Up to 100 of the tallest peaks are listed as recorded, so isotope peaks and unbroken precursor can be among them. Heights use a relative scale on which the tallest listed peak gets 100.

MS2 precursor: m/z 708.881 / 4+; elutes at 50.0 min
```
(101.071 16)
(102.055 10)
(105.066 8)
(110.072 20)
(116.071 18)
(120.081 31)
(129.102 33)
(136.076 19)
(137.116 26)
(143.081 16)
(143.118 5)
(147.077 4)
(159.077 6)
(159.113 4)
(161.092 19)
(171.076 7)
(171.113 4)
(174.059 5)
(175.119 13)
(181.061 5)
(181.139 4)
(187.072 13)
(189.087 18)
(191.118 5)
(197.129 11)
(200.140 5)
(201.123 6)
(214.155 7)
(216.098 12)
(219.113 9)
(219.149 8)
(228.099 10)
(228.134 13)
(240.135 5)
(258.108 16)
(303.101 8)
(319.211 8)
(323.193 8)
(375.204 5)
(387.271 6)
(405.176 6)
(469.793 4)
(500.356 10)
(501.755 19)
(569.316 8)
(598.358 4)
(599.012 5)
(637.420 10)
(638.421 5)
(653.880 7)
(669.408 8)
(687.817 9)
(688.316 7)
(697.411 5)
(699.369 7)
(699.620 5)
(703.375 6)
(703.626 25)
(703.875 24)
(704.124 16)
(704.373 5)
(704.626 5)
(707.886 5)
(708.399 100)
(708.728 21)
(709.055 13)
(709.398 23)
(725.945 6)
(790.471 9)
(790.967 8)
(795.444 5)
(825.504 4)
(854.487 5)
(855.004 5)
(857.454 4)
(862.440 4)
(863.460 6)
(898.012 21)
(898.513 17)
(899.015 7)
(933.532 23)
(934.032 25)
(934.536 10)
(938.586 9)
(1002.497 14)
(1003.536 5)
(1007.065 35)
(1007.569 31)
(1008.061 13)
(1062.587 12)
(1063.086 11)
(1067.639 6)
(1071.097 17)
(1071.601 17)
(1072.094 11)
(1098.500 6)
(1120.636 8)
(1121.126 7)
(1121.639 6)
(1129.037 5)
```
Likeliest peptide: STGEAFVQFASQEIAEKALKKHKER (very high)
Modifications: none
Elemental formula: C125H202N36O39
Matched intensity: 41%
Cleavages seen: 14 of 24
Measured neutral mass: 2831.495 Da
Order taken from the database: S1-T2, G3-F6, S11-Q12, A15-A18, H22-E24
Annotation:
ion	m/z
y(1)	175.119
y(4)	569.316
y(5)	697.411
y(6)	825.504
y(7)	938.586
y(7)(2+)	469.793
y(11)(2+)	669.408
y(12)(2+)	725.945
y(13)(2+)	790.471
y(15)(2+)	898.012
y(15)(3+)	599.012
y(16)(2+)	933.532
y(17)(2+)	1007.065
y(18)(2+)	1071.097
y(19)(2+)	1120.636
b(2)	189.087
y(18)-17(2+)	1062.587
b(2)-18	171.076
b(3)-18	228.099
a(2)	161.092
internal-GEA	258.108
internal-FVQ	375.204
internal-GEAF	405.176
immonium Q	101.071
immonium E	102.055
immonium H	110.072
immonium F	120.081
y(13)(2+)+i	790.967
y(15)(2+)+i	898.513
y(15)(2+)+2i	899.015
y(16)(2+)+i	934.032
y(16)(2+)+2i	934.536
y(17)(2+)+i	1007.569
y(18)-17(2+)+i	1063.086
y(18)(2+)+i	1071.601
y(18)(2+)+2i	1072.094

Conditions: Species of origin: Homo sapiens. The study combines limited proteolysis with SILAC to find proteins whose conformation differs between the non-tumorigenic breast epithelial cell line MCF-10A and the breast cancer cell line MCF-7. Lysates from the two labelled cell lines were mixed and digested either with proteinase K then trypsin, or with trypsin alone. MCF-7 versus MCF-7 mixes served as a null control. Experimental condition: strain: MCF-7; material: cell lysate; method: SILAC, Q Exactive; silac pair: MCF-7 vs MCF-7 control. The sample was digested using trypsin. Dissociation method: HCD.